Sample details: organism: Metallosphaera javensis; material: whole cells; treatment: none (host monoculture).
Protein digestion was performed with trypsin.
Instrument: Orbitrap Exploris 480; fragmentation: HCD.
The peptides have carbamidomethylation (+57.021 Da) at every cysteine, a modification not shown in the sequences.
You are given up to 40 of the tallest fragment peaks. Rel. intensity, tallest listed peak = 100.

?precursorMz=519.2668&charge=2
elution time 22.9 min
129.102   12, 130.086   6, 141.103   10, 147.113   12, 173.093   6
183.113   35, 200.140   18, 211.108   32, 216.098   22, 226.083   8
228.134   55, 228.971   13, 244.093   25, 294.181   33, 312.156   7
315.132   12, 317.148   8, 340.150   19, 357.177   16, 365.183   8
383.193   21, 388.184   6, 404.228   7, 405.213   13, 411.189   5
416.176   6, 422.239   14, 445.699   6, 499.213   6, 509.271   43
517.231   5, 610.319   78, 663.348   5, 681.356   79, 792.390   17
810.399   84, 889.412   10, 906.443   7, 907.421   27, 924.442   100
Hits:
* INEATSQFK | almost certain, 99%
Modifications: none
Formula: C45H72N12O16
Precursor mass error: +0.1 ppm
Observed mass: 1036.519 Da
Residues the ladder does not order: none
Fragment assignments:
147.113 → y1
294.181 → y2
422.239 → y3
509.271 → y4
610.319 → y5
681.356 → y6
810.399 → y7
924.442 → y8
228.134 → b2
357.177 → b3
129.102 → y1-H2O
130.086 → y1-NH3
404.228 → y3-H2O
405.213 → y3-NH3
663.348 → y6-H2O
792.390 → y7-H2O
907.421 → y8-NH3
211.108 → b2-NH3
340.150 → b3-NH3
411.189 → b4-NH3
200.140 → a2
173.093 → int. AT
216.098 → int. SQ
226.083 → int. NE-H2O
244.093 → int. NE
315.132 → int. NEA
317.148 → int. TSQ
388.184 → int. ATSQ
416.176 → int. NEAT